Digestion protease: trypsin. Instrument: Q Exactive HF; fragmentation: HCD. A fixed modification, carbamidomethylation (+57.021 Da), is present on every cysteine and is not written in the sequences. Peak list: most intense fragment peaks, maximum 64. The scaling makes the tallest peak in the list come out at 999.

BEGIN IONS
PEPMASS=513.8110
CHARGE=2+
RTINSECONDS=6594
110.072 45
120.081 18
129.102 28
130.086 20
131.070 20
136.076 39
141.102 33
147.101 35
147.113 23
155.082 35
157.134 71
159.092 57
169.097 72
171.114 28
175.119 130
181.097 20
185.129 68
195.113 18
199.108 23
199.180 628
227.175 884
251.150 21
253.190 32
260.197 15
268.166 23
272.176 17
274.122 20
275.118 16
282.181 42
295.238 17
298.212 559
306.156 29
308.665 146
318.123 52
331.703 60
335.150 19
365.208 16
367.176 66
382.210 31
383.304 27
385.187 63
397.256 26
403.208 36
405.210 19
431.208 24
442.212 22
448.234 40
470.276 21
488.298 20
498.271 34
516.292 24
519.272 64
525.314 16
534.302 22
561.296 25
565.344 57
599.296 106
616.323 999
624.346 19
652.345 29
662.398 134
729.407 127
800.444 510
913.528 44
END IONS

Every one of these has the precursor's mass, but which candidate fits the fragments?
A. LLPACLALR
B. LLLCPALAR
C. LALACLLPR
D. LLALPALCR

Best fit: D

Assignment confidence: secure
Ion assignments: int. PA-CO 141.10 | int. LA-CO 157.13 | int. PA 169.10 | y1 175.12 | int. LA 185.13 | a2 199.18 | b2 227.18 | int. LC 274.12 | int. ALP 282.18 | b3 298.21 | y5²⁺ 308.67 | y2-NH3 318.12 | y2 335.15 | y6²⁺ 365.21 | y3-NH3 431.21 | int. PALC 442.21 | y3 448.23 | y4 519.27 | y5-NH3 599.30 | y5 616.32 | y6 729.41 | y7 800.44 | y8 913.53